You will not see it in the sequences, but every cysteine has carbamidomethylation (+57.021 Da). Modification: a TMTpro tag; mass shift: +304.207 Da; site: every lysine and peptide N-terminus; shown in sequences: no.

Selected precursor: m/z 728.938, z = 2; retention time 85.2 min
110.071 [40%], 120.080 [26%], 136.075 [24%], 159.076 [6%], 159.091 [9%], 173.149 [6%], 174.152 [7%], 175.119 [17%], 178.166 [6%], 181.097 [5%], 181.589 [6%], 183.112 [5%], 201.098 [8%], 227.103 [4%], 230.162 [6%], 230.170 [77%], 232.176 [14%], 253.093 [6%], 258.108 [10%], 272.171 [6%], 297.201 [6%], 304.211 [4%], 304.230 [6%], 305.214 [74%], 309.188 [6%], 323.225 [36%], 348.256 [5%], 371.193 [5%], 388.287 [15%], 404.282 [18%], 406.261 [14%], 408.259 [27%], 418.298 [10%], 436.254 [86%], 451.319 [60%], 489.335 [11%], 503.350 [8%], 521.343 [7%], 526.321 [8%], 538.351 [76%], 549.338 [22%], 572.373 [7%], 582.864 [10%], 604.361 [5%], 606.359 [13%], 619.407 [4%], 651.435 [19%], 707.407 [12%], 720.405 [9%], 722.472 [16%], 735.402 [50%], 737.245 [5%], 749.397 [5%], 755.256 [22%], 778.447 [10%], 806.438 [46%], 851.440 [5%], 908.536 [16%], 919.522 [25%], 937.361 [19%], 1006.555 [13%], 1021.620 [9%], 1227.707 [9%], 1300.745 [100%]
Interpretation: MLGEALSK (99%)
PTMs: only the fixed ones
Molecular formula: C52[13C]14H115N11[15N]4O18S
Monoisotopic mass: 1455.8616 Da
Intensity explained: 49%
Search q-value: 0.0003
Protein match: Prohibitin-2 (Phb2, O35129)
Order not shown by the fragments: none
Peak identities: 258.108 [int(GEA)], 305.214 [cleaved tag], 371.193 [int(LGEA)], 408.259 [a1], 436.254 [b1], 451.319 [y1], 521.343 [a2], 538.351 [y2], 549.338 [b2], 606.359 [b3], 651.435 [y3], 707.407 [a4], 722.472 [y4], 735.402 [b4], 778.447 [a5], 806.438 [b5], 908.536 [y6], 919.522 [b6], 1006.555 [b7], 1021.620 [y7]

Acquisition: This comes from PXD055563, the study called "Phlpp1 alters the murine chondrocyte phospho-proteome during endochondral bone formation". Species: Mus musculus. The protein sample was treated with trypsin for digestion. Mass spectrometer: Orbitrap Fusion Lumos.